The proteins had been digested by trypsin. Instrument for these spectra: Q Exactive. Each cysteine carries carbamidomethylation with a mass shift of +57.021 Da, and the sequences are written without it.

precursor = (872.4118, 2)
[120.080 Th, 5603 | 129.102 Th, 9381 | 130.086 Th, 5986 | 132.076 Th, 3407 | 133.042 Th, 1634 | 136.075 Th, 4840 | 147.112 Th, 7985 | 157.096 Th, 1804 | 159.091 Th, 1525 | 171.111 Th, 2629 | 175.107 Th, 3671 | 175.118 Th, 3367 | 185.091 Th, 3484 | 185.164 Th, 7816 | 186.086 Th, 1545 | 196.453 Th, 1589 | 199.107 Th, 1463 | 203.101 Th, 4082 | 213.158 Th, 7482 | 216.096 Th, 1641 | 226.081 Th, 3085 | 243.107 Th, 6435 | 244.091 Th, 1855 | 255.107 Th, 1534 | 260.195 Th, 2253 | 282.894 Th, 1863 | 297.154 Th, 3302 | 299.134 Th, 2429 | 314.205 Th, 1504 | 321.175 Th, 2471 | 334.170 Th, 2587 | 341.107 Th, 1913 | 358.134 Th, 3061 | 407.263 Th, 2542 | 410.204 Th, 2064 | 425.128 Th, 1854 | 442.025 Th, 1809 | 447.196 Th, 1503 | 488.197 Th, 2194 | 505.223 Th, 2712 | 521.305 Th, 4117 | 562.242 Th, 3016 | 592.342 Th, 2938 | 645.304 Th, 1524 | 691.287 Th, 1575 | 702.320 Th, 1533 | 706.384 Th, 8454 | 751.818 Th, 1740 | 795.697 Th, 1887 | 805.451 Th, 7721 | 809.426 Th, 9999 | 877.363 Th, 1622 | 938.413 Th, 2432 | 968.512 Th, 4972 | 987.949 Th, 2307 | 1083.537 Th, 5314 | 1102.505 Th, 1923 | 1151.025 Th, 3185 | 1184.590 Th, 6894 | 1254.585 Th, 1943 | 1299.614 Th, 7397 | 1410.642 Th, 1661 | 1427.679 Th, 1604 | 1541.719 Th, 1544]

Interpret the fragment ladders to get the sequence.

Converting the precursor at m/z 872.4118 (2+) to neutral mass gives 1742.809 Da.

Start at 19.018 (water plus a proton) and follow the y series from the C-terminus:
y1 147.112: +128.094 = K
y2 260.195: +113.083 = L/I
y3 407.263: +147.068 = F
y4 521.305: +114.042 = N
y5 592.342: +71.037 = A
y6 706.384: +114.042 = N
y7 805.451: +99.067 = V
y8 968.512: +163.061 = Y
y9 1083.537: +115.025 = D
y10 1184.590: +101.053 = T
y11 1299.614: +115.024 = D
y12 1427.679: +128.065 = Q
y13 1541.719: +114.040 = N
MH+ - last y ion: 202.10 = a gap that could be A + M, or T + T

Sequence with mass gaps: [202.10 Da]NQDTDYVNANFLK. I and L are not distinguished.

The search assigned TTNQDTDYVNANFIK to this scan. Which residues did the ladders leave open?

The gap of 202.10 is TT, calculated 202.095.
Calculated mass 1742.811 Da; observed 1742.809 Da.

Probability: 0.99
Labelled peaks: 120.08: imm(F) | 129.10: y(1)-H2O | 130.09: y(1)-NH3 | 136.08: imm(Y) | 147.11: y(1) | 175.11: a(2) | 185.09: b(2)-H2O | 186.09: NA internal | 203.10: b(2) | 216.10: TN internal | 243.11: NQ internal | 244.09: QD internal | 260.20: y(2) | 299.13: b(3)-H2O | 358.13: NQD internal | 407.26: y(3) | 447.20: NANF internal | 521.31: y(4) | 592.34: y(5) | 706.38: y(6) | 805.45: y(7) | 968.51: y(8) | 1083.54: y(9) | 1184.59: y(10) | 1299.61: y(11) | 1410.64: y(12)-NH3 | 1427.68: y(12) | 1541.72: y(13)